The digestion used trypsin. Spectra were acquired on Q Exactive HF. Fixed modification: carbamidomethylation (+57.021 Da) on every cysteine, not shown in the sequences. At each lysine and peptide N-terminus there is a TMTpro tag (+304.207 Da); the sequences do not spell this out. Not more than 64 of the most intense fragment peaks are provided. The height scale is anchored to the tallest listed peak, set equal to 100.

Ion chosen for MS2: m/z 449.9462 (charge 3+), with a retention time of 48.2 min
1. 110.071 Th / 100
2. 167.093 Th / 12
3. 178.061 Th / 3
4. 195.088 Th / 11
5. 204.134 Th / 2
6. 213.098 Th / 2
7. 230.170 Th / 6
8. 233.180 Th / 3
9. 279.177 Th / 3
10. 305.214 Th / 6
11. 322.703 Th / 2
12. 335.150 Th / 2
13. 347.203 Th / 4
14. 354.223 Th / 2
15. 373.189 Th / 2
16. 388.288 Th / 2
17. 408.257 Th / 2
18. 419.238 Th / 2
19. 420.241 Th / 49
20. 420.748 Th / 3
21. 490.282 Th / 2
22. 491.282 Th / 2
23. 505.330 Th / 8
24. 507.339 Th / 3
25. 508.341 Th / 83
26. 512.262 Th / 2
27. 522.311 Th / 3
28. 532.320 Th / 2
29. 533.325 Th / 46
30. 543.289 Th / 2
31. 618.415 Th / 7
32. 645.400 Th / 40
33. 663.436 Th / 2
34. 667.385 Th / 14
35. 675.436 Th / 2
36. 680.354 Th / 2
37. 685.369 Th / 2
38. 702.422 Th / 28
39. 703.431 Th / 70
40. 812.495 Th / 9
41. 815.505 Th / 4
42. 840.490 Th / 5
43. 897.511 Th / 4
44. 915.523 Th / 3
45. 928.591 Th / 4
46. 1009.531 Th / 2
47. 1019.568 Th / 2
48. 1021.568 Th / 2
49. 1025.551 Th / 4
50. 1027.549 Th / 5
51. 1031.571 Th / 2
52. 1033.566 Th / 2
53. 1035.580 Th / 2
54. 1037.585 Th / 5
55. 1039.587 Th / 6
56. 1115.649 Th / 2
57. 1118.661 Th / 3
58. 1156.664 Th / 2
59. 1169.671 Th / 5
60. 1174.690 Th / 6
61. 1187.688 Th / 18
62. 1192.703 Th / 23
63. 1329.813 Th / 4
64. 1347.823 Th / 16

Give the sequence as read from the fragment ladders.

A neutral mass of 1346.817 Da follows from the precursor at m/z 449.9462 with charge 3+.

y ions, from the C-terminus, starting at water plus a proton (19.018):
y2 508.341: +489.323 = possibly G + K(+304.21) (order not shown)
y3 645.400: +137.059 = H
y4 702.422: +57.022 = G
y5 815.505: +113.083 = L/I
y6 928.591: +113.086 = L/I
From: last y ion; to: whole peptide (MH+); difference: 419.23 = D with the terminal +304.21

In the b series, reading runs from the N-terminus and begins at a proton (1.007):
b1 420.241: +419.234 = D with the terminal +304.21
b2 533.325: +113.084 = L/I
b4 703.431: +170.106 = possibly A + V, or G + L/I (order not shown)
b5 840.490: +137.059 = H
b6 897.511: +57.021 = G
Remainder from the last b ion to MH+ minus water: 432.30 = K(+304.21)

DLLGHGK is the matched peptide, and its calculated mass is 1346.817 Da. Caveat: nothing in these steps tells L from I.

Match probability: 99%
Assigned peaks: imm H at 110.071, y2+ at 508.341, b4+ at 703.431, b1+ at 420.241, b2+ at 533.325, y3+ at 645.400, y4+ at 702.422, precursor+ at 1347.823, internal GH-CO at 167.093, internal GH at 195.088, a5+ at 812.495, a2+ at 505.330, a3+ at 618.415, tag ion at 305.214, b5+ at 840.490, y6+ at 928.591, b6+ at 897.511, y5+ at 815.505, b5++ at 420.748, y5++ at 408.257, a4+ at 675.436